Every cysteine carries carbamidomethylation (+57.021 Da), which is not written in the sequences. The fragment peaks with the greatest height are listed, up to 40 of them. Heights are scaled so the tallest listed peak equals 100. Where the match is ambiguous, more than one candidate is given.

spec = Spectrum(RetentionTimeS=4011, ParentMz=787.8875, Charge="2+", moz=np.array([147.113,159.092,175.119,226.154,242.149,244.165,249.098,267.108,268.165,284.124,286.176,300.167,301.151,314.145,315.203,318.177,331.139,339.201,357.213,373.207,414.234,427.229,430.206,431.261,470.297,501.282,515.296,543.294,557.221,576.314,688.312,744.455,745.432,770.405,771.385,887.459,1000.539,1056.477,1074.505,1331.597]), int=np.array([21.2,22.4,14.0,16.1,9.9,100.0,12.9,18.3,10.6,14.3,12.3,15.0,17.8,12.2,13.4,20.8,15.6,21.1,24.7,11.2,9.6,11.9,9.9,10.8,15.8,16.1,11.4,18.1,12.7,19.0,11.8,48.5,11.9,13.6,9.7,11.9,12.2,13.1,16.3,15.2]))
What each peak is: 147.11 [y1], 244.17 [y2], 315.20 [y3], 501.28 [y4], 887.46 [y8], 1000.54 [y9], 267.11 [b2], 688.31 [b6], 1074.51 [b10], 1331.60 [b12], 226.15 [y2-H2O], 249.10 [b2-H2O], 557.22 [b5-H2O], 1056.48 [b10-H2O], 159.09 [imm W]
Best candidate: EHNGHITGIDWAPK
Est. probability: 0.99
Monoisotopic mass: 1573.7637 Da
Precursor mass error: -2.1 ppm
Protein match: Actin-related protein 2/3 complex subunit 1A (ARPC1A, Q92747)
Observed mass: 1573.760 Da
Residues whose order the peaks leave open: E1-H2, N3-H5, T7-D10

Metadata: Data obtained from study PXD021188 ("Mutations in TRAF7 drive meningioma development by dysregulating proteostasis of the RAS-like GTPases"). Taxon: Homo sapiens. Cleavage enzyme: trypsin. For these measurements the instrument was Q Exactive HF.